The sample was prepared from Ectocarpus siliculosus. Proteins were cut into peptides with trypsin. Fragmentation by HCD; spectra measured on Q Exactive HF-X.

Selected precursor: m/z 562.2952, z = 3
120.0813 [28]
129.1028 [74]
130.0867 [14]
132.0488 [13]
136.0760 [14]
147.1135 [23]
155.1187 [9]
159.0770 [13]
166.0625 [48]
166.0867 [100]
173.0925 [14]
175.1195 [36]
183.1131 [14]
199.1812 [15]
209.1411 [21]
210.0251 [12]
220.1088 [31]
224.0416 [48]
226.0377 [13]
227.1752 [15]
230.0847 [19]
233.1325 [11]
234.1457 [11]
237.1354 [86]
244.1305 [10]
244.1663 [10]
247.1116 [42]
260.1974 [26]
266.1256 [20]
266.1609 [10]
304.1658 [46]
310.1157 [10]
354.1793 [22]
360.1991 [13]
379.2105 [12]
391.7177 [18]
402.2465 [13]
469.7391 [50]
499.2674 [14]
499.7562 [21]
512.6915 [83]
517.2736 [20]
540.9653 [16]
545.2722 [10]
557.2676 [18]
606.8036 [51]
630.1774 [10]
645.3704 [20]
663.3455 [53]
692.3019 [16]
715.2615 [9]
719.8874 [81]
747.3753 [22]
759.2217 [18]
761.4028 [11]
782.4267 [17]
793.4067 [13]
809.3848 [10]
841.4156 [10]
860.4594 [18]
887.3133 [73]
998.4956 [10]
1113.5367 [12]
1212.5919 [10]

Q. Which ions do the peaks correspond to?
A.
175.1195  y1
183.1131  b2-CH4SO
247.1116  b2
360.1991  b3
391.7177  y6²⁺
402.2465  y3
499.2674  y4-H2O
499.7562  y8²⁺
517.2736  y4
540.9653  precursor-CH4SO³⁺
557.2676  y9²⁺
606.8036  y10²⁺
645.3704  y5
663.3455  y11²⁺
719.8874  y12²⁺
747.3753  b13-NH3²⁺
761.4028  y13-CH4SO²⁺
782.4267  y6
793.4067  y13²⁺
998.4956  y8
1113.5367  y9
1212.5919  y10

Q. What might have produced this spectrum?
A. {"VM[+15.9949]LLVDSEHKDVQR": "99%"}

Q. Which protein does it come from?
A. Uncharacterized protein (Esi_0033_0132, D7FXN6), residues 330 to 343.